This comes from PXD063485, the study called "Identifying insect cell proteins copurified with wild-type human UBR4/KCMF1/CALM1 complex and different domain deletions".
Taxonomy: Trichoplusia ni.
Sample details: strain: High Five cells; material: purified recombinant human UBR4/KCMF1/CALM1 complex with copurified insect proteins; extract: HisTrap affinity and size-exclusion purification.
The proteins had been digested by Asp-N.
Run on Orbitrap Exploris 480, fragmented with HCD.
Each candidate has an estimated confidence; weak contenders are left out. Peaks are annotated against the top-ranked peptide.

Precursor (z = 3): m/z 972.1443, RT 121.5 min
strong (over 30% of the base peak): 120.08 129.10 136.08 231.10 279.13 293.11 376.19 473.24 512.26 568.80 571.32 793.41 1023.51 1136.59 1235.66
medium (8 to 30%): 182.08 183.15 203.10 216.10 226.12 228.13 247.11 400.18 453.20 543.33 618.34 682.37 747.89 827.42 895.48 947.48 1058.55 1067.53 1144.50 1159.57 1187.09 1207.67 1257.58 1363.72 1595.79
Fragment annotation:
182.08 y1
827.42 y7
1144.50 y10
1257.58 y11
571.32 b5
1023.51 b9
512.26 b9++
1136.59 b10
568.80 b10++
1235.66 b11
618.34 b11++
1363.72 b12
682.37 b12++
747.89 b13++
293.11 y2-H2O
543.33 a5
1207.67 a11
203.10 int(TE-CO)
228.13 int(VQ)
231.10 int(TE)
453.20 int(PPEE)
136.08 Imm-Y
Interpretation: DSRVLPPEELVQMYIDSDSKSLTEY (good, 90%)
Modifications: none
Formula: C127H200N30O46S
Error: +5.4 ppm
Backbone bonds with an ion: 10 of 24
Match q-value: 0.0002
Order not fixed by the main ion series: D1-L5, P6-E9, D16-D18, S19-E24